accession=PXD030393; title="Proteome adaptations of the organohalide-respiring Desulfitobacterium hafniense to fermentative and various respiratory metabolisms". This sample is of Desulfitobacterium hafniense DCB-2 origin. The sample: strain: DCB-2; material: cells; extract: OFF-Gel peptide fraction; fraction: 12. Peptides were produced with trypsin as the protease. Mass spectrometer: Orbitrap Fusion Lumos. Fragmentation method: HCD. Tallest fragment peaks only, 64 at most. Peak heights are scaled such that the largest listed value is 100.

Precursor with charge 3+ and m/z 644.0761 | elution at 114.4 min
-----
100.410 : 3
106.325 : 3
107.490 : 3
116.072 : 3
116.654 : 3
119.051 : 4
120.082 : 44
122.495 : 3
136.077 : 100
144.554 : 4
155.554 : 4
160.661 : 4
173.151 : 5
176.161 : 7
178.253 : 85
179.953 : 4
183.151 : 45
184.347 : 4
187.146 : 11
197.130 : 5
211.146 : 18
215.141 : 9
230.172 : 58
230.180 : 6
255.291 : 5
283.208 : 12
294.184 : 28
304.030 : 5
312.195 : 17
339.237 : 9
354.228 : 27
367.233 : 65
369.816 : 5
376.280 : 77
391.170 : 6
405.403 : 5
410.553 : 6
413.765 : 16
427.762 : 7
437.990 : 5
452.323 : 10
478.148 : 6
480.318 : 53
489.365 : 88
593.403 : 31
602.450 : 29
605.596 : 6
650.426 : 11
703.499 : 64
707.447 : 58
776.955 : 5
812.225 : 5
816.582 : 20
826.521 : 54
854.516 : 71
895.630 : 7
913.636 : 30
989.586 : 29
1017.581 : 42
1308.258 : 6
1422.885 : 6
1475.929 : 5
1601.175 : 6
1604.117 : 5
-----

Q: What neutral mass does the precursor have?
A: 1929.206 Da, obtained as 3 × (m/z − 1.00728).

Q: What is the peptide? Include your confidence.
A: (tmt)-HIIGGFYPLTLLK(tmt) (prob. 99%)

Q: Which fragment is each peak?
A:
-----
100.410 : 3 [n/a]
106.325 : 3 [n/a]
107.490 : 3 [n/a]
116.072 : 3 [n/a]
116.654 : 3 [n/a]
119.051 : 4 [n/a]
120.082 : 44 [imm F]
122.495 : 3 [n/a]
136.077 : 100 [imm Y]
144.554 : 4 [n/a]
155.554 : 4 [n/a]
160.661 : 4 [n/a]
173.151 : 5 [n/a]
176.161 : 7 [n/a]
178.253 : 85 [n/a]
179.953 : 4 [n/a]
183.151 : 45 [PL-CO internal]
184.347 : 4 [n/a]
187.146 : 11 [LT-CO internal]
197.130 : 5 [LT-H2O internal]
211.146 : 18 [PL internal]
215.141 : 9 [LT internal]
230.172 : 58 [tag ion]
230.180 : 6 [n/a]
255.291 : 5 [n/a]
283.208 : 12 [n/a]
294.184 : 28 [PLT-H2O internal]
304.030 : 5 [n/a]
312.195 : 17 [PLT internal]
339.237 : 9 [a1]
354.228 : 27 [b5 2+]
367.233 : 65 [b1]
369.816 : 5 [n/a]
376.280 : 77 [y1]
391.170 : 6 [n/a]
405.403 : 5 [n/a]
410.553 : 6 [n/a]
413.765 : 16 [n/a]
427.762 : 7 [b6 2+]
437.990 : 5 [n/a]
452.323 : 10 [a2]
478.148 : 6 [n/a]
480.318 : 53 [b2]
489.365 : 88 [y2]
593.403 : 31 [b3]
602.450 : 29 [y3]
605.596 : 6 [n/a]
650.426 : 11 [b4]
703.499 : 64 [y4]
707.447 : 58 [b5]
776.955 : 5 [n/a]
812.225 : 5 [n/a]
816.582 : 20 [y5]
826.521 : 54 [a6]
854.516 : 71 [b6]
895.630 : 7 [y6-H2O]
913.636 : 30 [y6]
989.586 : 29 [a7]
1017.581 : 42 [b7]
1308.258 : 6 [n/a]
1422.885 : 6 [n/a]
1475.929 : 5 [n/a]
1601.175 : 6 [n/a]
1604.117 : 5 [n/a]
-----

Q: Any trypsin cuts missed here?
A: No missed cleavages.